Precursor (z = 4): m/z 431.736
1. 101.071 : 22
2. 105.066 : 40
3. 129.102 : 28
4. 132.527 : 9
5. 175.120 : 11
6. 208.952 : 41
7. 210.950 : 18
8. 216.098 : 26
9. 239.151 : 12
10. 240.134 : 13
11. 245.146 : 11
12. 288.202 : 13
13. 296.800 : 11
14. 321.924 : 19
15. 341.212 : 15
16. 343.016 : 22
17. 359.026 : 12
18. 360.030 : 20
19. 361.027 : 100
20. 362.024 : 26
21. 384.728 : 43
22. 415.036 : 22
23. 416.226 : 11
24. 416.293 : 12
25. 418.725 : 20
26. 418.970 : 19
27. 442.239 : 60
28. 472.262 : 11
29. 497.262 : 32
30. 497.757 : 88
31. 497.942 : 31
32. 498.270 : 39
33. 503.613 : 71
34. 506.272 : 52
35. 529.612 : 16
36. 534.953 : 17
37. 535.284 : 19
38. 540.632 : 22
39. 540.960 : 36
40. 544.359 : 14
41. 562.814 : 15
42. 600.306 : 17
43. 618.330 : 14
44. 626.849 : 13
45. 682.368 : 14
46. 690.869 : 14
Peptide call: SQKQQLQDSHQKIR
Probability: 99%
Lower-ranked matches: none
Modifications: none
Formula: C71H122N26O24
Bond coverage: 12 of 13
Order not shown by the fragments: S1-Q2
Ion assignments: 175.120 -> y1, 288.202 -> y2, 416.293 -> y3, 544.359 -> y4, 341.212 -> y5²⁺, 384.728 -> y6²⁺, 442.239 -> y7²⁺, 506.272 -> y8²⁺, 562.814 -> y9²⁺, 626.849 -> y10²⁺, 690.869 -> y11²⁺, 503.613 -> y12³⁺, 216.098 -> b2, 600.306 -> b5, 497.262 -> y8-H2O²⁺, 497.757 -> y8-NH3²⁺, 618.330 -> y10-NH3²⁺, 682.368 -> y11-NH3²⁺, 498.270 -> int QQLQ, 101.071 -> immonium Q

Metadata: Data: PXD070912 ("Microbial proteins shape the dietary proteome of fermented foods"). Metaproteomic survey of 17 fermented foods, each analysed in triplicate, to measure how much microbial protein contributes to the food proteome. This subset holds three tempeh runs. Sample details: material: tempeh; extract: SDS lysate, S-Trap tryptic peptides. Proteolytic enzyme: trypsin. The measurements used Orbitrap Exploris 480 as the mass spectrometer and HCD for fragmentation.